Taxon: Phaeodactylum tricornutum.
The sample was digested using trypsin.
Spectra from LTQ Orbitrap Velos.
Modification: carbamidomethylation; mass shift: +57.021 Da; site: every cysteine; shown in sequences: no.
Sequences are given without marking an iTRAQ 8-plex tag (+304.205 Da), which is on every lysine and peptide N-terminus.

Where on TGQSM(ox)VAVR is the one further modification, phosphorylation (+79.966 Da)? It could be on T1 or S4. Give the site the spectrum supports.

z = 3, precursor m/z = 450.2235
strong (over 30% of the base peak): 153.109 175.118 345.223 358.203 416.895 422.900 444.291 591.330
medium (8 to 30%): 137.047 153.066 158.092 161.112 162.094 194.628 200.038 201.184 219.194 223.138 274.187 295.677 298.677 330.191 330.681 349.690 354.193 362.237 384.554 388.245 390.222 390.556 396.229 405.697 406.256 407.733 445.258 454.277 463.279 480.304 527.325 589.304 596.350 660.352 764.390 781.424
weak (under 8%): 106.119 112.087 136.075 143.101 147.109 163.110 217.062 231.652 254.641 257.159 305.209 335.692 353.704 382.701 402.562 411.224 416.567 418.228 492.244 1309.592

Modification at S4 explains b1 at 406.256 and b2 at 463.279; modification at T1 does not. site: S4 | peptide: TGQS(ph)M(ox)VAVR.

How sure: 0.90
Lower-ranked matches: T(ph)GQSM(ox)VAVR, probability 0.10
Ion assignments, assuming the first:
  112.087 immonium R-NH3
  158.092 y1-NH3
  175.118 y1
  257.159 y2-NH3
  274.187 y2
  305.209 tag ion
  345.223 y3
  406.256 b1
  444.291 y4
  463.279 b2
  527.325 y5-CH4SO
  660.352 b4-H3PO4